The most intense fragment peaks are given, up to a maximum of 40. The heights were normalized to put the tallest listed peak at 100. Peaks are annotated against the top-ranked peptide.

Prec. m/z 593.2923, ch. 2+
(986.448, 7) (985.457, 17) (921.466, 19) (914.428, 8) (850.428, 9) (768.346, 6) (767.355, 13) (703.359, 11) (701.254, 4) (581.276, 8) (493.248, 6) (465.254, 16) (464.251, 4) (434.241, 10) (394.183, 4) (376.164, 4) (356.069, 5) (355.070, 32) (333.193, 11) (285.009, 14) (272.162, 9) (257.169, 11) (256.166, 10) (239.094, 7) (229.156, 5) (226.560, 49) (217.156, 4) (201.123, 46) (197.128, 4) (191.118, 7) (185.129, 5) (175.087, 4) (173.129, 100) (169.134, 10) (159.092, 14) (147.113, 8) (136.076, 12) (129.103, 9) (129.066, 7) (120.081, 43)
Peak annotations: 120.081 -> Imm-F, 129.103 -> y1-H2O, 147.113 -> y1, 159.092 -> Imm-W, 173.129 -> a2, 185.129 -> int LA, 201.123 -> b2, 272.162 -> b3, 333.193 -> y2, 434.241 -> y3, 581.276 -> y4, 703.359 -> y5-CH4SO, 767.355 -> y5, 850.428 -> y6-CH4SO, 914.428 -> y6, 921.466 -> y7-CH4SO, 985.457 -> y7
Leading candidate: SLAFWM(ox)TWK (prob. 0.99)
Modified residues: oxidation on M6
Explained intensity: 59%
Cleavages seen: 7 of 8
Source protein: Glutamate dehydrogenase (CBS1_04315, A0ABX5QRC7)
Residues: 94-102
Termini: one end was not made by the enzyme
Order taken from the database: S1-L2

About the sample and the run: The biological material was derived from Fervidobacterium changbaicum. Experimental condition: strain: CBS-1; genome: CP026721. Proteolytic enzyme: trypsin. Data acquired on Orbitrap Exploris 480.